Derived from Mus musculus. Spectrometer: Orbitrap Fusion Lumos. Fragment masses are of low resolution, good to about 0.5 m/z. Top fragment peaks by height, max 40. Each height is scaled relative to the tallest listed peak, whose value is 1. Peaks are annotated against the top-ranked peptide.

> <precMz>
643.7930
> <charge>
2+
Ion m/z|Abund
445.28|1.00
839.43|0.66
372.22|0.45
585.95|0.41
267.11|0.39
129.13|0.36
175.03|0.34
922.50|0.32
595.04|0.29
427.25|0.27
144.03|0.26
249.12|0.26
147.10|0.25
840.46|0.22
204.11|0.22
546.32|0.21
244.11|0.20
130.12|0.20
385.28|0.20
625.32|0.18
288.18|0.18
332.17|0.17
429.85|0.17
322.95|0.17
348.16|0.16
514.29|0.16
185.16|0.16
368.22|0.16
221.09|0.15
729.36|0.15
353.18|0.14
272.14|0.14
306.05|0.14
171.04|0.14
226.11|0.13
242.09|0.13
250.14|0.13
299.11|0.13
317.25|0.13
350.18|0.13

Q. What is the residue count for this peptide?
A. The peptide is 10 residues long.

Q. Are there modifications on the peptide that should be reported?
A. Yes. What should be reported: phosphorylation on T3.

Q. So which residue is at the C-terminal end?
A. R = arginine.

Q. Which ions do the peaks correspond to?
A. y1 +R 175.03, y2 +L 288.18, y3 +P 385.28, y4 +E 514.29, y7 +PVE 839.43, b2 +EH 267.11, y3-NH3 368.22, y5-H2O 625.32, y8-H3PO4 922.50, b2-H2O 249.12, b3-H3PO4 350.18, b5-H3PO4 546.32, parent-H3PO4^2 595.04, y7 M+1 840.46

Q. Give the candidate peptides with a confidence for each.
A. EHT[Phospho]PVEEPLR
P(correct): 99%
Close rivals: none

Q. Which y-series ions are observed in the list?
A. y1, y2, y3, y4 and y7.

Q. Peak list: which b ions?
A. b2.